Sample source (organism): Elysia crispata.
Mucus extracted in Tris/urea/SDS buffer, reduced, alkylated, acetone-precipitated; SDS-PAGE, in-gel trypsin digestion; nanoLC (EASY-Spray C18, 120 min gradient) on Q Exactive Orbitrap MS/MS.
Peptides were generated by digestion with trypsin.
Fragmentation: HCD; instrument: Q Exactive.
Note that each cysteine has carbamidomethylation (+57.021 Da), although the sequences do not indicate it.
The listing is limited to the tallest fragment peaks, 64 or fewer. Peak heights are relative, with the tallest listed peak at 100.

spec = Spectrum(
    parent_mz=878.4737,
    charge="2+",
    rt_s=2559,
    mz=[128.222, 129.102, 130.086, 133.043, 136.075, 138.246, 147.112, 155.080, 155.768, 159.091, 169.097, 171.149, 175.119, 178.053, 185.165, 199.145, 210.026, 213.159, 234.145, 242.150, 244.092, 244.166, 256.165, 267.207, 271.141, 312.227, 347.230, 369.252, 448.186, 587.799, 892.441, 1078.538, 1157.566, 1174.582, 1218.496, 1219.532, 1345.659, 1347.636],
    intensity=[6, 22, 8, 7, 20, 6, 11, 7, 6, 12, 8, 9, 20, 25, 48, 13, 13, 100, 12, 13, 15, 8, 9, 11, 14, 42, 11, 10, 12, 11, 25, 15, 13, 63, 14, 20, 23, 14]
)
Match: VIVVGNPANTNGCILSK - secure
Elemental formula: C75H130N22O24S
Calculated monoisotopic mass: 1754.9349 Da
Bonds covered: 8 of 16
Species: Elysia crispata
Marked peaks:
147.112,y1
234.145,y2
347.230,y3
892.441,y8
1174.582,y11
587.799,y11^2
1345.659,y13
213.159,b2
312.227,b3
129.102,y1-18
130.086,y1-17
1157.566,y11-17
185.165,a2
169.097,internal-PA
171.149,internal-VV-28
199.145,internal-VV
256.165,internal-VVG
271.141,internal-VGN
133.043,immonium C(cam)